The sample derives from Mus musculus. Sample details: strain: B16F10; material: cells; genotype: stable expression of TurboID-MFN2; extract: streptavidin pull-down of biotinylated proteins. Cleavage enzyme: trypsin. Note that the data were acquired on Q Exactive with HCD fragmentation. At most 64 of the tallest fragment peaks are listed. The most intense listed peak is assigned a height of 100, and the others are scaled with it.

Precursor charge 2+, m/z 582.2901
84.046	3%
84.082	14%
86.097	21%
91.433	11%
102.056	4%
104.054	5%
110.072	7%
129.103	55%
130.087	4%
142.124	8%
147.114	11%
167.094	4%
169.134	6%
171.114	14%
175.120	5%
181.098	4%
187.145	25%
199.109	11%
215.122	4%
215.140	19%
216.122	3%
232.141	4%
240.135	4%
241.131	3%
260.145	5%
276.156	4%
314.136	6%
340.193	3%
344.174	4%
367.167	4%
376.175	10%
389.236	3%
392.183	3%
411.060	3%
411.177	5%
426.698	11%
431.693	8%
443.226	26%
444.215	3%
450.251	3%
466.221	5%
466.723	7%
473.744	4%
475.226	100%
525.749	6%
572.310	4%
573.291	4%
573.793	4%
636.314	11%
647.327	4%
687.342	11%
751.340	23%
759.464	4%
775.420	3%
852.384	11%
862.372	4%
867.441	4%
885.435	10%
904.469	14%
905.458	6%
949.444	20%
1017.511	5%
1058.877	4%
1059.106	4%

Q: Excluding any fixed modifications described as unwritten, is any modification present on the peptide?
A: Yes. What should be reported: deamidation on N5 and oxidation on M8.

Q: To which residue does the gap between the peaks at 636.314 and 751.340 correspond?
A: It works out to 115.026, which fits asparagine (N) with deamidation (residue mass 115.027).

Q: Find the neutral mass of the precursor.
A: 1162.566 Da, which is the difference m/z − 1.00728 multiplied by 2.

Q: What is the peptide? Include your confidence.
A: LTPTN[Deamidated]GEM[Oxidation]RK, probability 0.99

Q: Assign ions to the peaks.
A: 475.226: y8^2+, 129.103: y1-18, 443.226: y8-64^2+, 187.145: a2, 751.340: y6, 86.097: L/I immonium, 949.444: y8, 215.140: b2, 84.082: K-17 immonium, 171.114: int. TP-28, 147.114: y1, 636.314: y5, 199.109: int. TP, 687.342: y6-64, 426.698: y7^2+, 852.384: y7, 376.175: y6^2+, 525.749: y9^2+, 314.136: int. PTN[Deamidated], 466.221: y8-18^2+, 104.054: M immonium, 130.087: y1-17, 344.174: y6-64^2+, 573.291: p-18^2+, 573.793: p-18^2+ isotope, 181.098: int. TP-18, 367.167: y6-18^2+, 102.056: E immonium, 450.251: y3, 84.046: E-18 immonium

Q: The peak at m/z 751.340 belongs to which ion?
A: Ion y6 is the peak at m/z 751.340: the last 6 residues (NGEMRK), charge 1+.

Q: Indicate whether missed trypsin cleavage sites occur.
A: 1 left uncut: after R9.

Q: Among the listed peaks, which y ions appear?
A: y1, y3, y5, y6, y7, y8 and y9.

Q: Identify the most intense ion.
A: The peak at m/z 475.226 is assigned to y8^2+, which represents the last 8 residues (PTNGEMRK), charge 2+.